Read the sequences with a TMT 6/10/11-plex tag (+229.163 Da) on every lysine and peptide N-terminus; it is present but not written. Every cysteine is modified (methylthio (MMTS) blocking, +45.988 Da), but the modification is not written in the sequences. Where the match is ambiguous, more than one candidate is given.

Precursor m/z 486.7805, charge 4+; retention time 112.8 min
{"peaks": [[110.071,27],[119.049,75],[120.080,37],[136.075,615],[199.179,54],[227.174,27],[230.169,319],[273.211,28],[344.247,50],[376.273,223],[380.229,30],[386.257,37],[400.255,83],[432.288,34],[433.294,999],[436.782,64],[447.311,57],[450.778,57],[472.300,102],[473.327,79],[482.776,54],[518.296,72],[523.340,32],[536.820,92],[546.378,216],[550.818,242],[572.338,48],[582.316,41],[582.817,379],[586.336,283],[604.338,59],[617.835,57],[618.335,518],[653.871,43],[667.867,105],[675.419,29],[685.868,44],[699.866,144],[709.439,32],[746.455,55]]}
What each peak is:
ion	m/z
imm(Y)	136.075
whole tag	230.169
y1	376.273
y2	433.294
b4^2+	482.776
b5^2+	518.296
y3	546.378
b6^2+	582.817
b7^2+	618.335
b8^2+	699.866
y4	709.439
Putative peptide: M[Oxidation]KETAEAYLGK
Certainty: almost certain
Modified residues: oxidation on M1 | Formula: C78[13C]12H149N16[15N]3O25S | Calculated monoisotopic mass: 1943.1006 Da | Share of listed intensity explained: 64%

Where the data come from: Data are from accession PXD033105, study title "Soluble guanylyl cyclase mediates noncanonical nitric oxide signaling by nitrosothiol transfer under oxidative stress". Organisms in this study: Mus musculus and Rattus norvegicus. Proteins were cut into peptides with trypsin. Instrument for these spectra: Q Exactive HF.